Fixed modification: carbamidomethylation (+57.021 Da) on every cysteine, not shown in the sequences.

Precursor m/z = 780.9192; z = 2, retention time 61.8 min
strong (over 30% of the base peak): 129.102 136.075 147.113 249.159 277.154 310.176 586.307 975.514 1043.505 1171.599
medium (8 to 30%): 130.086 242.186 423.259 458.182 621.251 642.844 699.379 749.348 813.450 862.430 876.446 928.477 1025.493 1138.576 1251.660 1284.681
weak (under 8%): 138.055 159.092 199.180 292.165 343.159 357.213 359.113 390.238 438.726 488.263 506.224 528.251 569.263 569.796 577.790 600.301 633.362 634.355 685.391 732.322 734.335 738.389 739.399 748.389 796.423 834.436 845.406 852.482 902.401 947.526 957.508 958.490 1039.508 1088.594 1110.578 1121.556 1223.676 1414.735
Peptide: YLIKDDQVYIYK
ID confidence: secure, 99%
Chemical formula: C75H113N15O21; Precursor mass error: +0.2 ppm; Explained intensity: 87%; Bond coverage: 10 of 11; Order taken from the database: Y1-L2
Interpreted peaks: 129.102 (y1-H2O), 130.086 (y1-NH3), 136.075 (imm. Y), 147.113 (y1), 242.186 (internal-IK), 249.159 (a2), 277.154 (b2), 292.165 (y2-H2O), 310.176 (y2), 343.159 (internal-DQV), 357.213 (internal-IKD), 390.238 (b3), 423.259 (y3), 438.726 (b7++), 488.263 (b8++), 506.224 (internal-DQVY), 569.796 (b9++), 577.790 (y9-NH3++), 586.307 (y9++), 633.362 (b5), 642.844 (y10++), 685.391 (y5), 748.389 (b6), 796.423 (y6-NH3), 813.450 (y6), 876.446 (b7), 928.477 (y7), 957.508 (b8-H2O), 958.490 (b8-NH3), 975.514 (b8), 1025.493 (y8-H2O), 1043.505 (y8), 1110.578 (a9), 1121.556 (b9-NH3), 1138.576 (b9), 1171.599 (y9), 1251.660 (b10), 1284.681 (y10), 1414.735 (b11)

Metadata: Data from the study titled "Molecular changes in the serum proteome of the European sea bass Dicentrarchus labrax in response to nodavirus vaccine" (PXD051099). The sample was prepared from Dicentrarchus labrax. Sample details: material: blood serum. Peptides were generated by digestion with trypsin. MS/MS acquired on Orbitrap Exploris 480.